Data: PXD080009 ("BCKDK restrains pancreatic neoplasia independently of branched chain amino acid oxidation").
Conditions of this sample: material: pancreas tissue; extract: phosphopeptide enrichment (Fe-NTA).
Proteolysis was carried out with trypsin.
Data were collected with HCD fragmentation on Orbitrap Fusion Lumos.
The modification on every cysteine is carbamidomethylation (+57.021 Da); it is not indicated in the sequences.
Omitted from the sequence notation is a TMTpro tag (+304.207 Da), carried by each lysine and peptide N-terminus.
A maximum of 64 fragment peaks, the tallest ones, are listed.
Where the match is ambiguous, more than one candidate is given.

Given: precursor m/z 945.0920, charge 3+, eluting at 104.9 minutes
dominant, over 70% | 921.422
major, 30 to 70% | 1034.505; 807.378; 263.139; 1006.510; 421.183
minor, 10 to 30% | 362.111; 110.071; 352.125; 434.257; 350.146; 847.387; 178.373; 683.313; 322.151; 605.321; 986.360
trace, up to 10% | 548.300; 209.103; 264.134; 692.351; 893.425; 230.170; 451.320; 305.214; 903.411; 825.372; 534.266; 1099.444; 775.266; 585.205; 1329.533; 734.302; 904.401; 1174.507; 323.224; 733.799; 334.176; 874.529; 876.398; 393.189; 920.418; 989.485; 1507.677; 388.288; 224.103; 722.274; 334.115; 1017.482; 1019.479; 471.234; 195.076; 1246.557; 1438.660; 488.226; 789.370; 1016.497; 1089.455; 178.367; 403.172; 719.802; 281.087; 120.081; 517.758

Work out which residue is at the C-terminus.
F = phenylalanine.

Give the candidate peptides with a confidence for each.
ENGSDNLPPS[+79.9663]PGSGDQTLPDHAPF (90%)

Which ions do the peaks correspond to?
- 263.139: y2
- 334.176: y3
- 471.234: y4
- 683.313: y6
- 1438.660: y14
- 434.257: b1
- 548.300: b2
- 605.321: b3
- 692.351: b4
- 807.378: b5
- 921.422: b6
- 1034.505: b7
- 1507.677: y15-98
- 789.370: b5-18
- 903.411: b6-18
- 904.401: b6-17
- 1016.497: b7-18
- 1017.482: b7-17
- 893.425: a6
- 1006.510: a7
- 209.103: int HA
- 350.146: int PDH
- 362.111: int PPS[+79.9663]
- 421.183: int PDHA
- 110.071: Imm-H
- 120.081: Imm-F
- 305.214: tag ion

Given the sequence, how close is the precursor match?
That is an error of -0.8 ppm, since the calculated m/z is 945.0928.

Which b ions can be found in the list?
b1, b2, b3, b4, b5, b6 and b7.